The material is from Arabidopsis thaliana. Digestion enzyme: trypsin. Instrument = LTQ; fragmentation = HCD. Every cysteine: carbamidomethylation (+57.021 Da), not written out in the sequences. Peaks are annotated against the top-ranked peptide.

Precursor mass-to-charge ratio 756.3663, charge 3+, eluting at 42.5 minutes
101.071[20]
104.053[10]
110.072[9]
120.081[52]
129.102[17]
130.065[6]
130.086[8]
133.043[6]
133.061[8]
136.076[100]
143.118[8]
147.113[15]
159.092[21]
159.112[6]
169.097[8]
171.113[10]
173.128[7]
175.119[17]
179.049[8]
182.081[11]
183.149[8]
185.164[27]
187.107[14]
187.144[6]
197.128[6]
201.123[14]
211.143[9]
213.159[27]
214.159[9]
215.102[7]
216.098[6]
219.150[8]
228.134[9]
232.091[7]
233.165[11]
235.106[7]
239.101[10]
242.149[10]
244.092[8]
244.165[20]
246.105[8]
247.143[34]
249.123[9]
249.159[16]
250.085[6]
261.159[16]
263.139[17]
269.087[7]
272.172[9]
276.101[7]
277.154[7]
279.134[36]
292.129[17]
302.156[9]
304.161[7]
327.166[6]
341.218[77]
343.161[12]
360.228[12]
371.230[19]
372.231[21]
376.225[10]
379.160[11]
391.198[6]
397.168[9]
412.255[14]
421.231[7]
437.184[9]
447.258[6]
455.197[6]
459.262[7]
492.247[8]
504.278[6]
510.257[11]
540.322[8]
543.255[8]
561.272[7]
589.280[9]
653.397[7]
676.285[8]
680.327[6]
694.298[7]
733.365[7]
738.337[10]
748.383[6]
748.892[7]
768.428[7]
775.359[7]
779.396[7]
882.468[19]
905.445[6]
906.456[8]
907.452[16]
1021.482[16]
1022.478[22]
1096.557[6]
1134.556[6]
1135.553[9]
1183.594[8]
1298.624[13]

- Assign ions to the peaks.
  - y1 +K, 147.113
- y2 +P, 244.165
- y3 +P, 341.218
- y3^2, 171.113
- y4 +A, 412.255
- y6 +LQ, 653.397
- y7 +D, 768.428
- y8 +N, 882.468
- y10 +DV, 1096.557
- y11 +S, 1183.594
- b3 +SGT, 246.105
- b7, 694.298
- y1-H2O, 129.102
- y1-NH3, 130.086
- b8-H2O, 775.359
- internal DVQ, 343.161
- internal QYS, 379.160
- internal VQY, 391.198
- imm(Q), 101.071
- imm(F), 120.081
- imm(Y), 136.076

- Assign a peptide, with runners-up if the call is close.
  SGTFSVDVQYSDVNDLQAPPK
How sure: confident

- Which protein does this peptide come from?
  Heat shock 70 kDa protein 14 (HSP70-14, Q9S7C0), residues 441 to 461 (shared; other genes: 2).

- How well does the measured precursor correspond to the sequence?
  The error is +0.8 ppm relative to the theoretical m/z of 756.3657.

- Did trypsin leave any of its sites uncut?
  Missed sites: 0.